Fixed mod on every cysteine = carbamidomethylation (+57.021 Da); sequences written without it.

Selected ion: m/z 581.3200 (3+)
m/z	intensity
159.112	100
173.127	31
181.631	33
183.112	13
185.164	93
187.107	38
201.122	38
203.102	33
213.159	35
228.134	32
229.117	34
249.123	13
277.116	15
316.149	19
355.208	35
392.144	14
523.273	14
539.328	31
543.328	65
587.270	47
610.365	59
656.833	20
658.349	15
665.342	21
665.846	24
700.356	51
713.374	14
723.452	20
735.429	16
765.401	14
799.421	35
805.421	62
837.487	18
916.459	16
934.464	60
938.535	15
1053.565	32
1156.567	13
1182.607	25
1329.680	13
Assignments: 185.164 is a2 | 610.365 is y6 | 201.122 is y2-NH3 | 355.208 is y3 | 213.159 is b2 | 1053.565 is y10 | 539.328 is y5 | 1182.607 is y11 | 665.846 is y12++ isotope | 665.342 is y12++ | 656.833 is y12-NH3++ | 723.452 is y7 | 837.487 is y8 | 938.535 is y9 | 713.374 is y13-NH3++ | 765.401 is y14++ | 392.144 is int FED | 1329.680 is y12
Peptide matches:
#1 LVSLFEDTNLAAIHAK 0.99
Chemical formula: C79H128N20O24
Precursor mass error: -1.6 ppm
Share of listed intensity explained: 41%
Bond coverage: 10 of 15
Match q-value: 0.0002
Protein: Histone H3 (HHT1, P61830)
Protein positions: 101-116
Species: Saccharomyces cerevisiae
Measured neutral mass: 1740.938 Da

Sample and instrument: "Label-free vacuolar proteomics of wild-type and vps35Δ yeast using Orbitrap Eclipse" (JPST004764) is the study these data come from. The sample comes from Saccharomyces cerevisiae. Sample details: strain: BY4741; material: isolated vacuoles; genotype: wild type; time: stationary phase. The proteins had been digested by trypsin. Instrument and fragmentation method: Orbitrap Eclipse, HCD.